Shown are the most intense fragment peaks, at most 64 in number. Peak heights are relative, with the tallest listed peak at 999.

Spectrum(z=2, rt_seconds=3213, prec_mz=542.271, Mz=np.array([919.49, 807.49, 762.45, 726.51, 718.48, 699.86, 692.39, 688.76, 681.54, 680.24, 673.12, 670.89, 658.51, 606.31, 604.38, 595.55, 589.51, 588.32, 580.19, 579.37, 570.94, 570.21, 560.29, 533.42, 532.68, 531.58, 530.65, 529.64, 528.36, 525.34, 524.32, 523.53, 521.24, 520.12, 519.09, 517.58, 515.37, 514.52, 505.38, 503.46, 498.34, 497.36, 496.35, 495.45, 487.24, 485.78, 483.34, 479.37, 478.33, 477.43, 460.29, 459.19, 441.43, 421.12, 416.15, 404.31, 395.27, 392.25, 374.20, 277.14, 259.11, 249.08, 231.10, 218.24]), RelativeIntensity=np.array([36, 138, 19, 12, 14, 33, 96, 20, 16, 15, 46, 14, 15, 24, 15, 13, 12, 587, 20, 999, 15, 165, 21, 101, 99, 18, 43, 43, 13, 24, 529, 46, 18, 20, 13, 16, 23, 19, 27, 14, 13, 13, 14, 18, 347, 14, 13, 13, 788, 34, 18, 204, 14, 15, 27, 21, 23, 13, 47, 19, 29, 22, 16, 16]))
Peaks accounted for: a2 (249.08), b2-H2O (259.11), b3-H2O (374.20), y7-H2O^2+ (395.27), y7^2+ (404.31), y4 (478.33), y4 M+1 (479.37), b4-H2O (487.24), b4 (505.38), precursor-H2O^2+ (533.42), y5 (579.37), y5 M+1 (580.19), b5-H2O (588.32), b5-H2O M+1 (589.51), b5 (606.31), y6 (692.39), y7 (807.49), b8-H2O (919.49)
Call: EFDLTPYAK 0.99
PTMs: none | Formula: C51H74N10O16 | Backbone bonds with an ion: 4 of 8 | Protein match: Beta-galactosidase (SAMN02745229_02533, A0A1M5ZPK9) | Protein's organism: Butyrivibrio fibrisolvens | Observed mass: 1082.527 Da

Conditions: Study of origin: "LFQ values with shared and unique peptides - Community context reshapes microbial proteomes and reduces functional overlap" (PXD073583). Experimental condition: medium: YCFA medium. Proteins were proteolysed with trypsin. Fragmentation mode: CID. Expect fragment mass errors of up to 0.5 m/z.